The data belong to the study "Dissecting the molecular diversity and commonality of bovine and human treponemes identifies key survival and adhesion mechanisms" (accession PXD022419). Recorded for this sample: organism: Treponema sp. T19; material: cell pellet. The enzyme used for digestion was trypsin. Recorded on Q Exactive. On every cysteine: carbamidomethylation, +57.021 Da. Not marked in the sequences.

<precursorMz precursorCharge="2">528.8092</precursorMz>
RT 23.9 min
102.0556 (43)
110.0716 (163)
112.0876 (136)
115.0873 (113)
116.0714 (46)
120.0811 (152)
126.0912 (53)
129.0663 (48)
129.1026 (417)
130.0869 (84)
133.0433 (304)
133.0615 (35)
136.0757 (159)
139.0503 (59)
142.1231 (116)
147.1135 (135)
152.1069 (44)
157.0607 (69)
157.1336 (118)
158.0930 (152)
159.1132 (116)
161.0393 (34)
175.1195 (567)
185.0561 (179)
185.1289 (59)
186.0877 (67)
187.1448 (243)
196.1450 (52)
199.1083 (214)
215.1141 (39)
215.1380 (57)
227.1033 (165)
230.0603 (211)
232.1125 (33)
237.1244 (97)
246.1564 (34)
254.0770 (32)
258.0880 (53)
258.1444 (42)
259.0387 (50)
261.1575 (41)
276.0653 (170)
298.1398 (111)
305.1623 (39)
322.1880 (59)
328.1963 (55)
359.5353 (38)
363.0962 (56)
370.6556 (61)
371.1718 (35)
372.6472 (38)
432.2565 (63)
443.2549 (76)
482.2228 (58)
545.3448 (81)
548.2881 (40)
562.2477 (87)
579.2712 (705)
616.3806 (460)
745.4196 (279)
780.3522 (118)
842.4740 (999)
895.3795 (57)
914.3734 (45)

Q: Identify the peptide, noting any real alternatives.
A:
  LTPEAIKER [99%]

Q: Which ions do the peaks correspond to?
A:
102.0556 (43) imm(E)
110.0716 (163) ?
112.0876 (136) imm(R-NH3)
115.0873 (113) ?
116.0714 (46) ?
120.0811 (152) ?
126.0912 (53) ?
129.0663 (48) ?
129.1026 (417) ?
130.0869 (84) ?
133.0433 (304) ?
133.0615 (35) ?
136.0757 (159) ?
139.0503 (59) ?
142.1231 (116) ?
147.1135 (135) ?
152.1069 (44) ?
157.0607 (69) ?
157.1336 (118) ?
158.0930 (152) y1-NH3
159.1132 (116) ?
161.0393 (34) ?
175.1195 (567) y1
185.0561 (179) ?
185.1289 (59) ?
186.0877 (67) ?
187.1448 (243) a2
196.1450 (52) ?
199.1083 (214) ?
215.1141 (39) ?
215.1380 (57) b2
227.1033 (165) ?
230.0603 (211) ?
232.1125 (33) ?
237.1244 (97) ?
246.1564 (34) ?
254.0770 (32) ?
258.0880 (53) ?
258.1444 (42) ?
259.0387 (50) ?
261.1575 (41) ?
276.0653 (170) ?
298.1398 (111) int(PEA)
305.1623 (39) ?
322.1880 (59) ?
328.1963 (55) ?
359.5353 (38) ?
363.0962 (56) ?
370.6556 (61) ?
371.1718 (35) ?
372.6472 (38) ?
432.2565 (63) y3
443.2549 (76) ?
482.2228 (58) ?
545.3448 (81) y4
548.2881 (40) ?
562.2477 (87) ?
579.2712 (705) ?
616.3806 (460) y5
745.4196 (279) y6
780.3522 (118) ?
842.4740 (999) y7
895.3795 (57) ?
914.3734 (45) ?

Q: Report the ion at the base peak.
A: That's y7 at m/z 842.4740, in other words the last 7 residues (PEAIKER), charge 1+.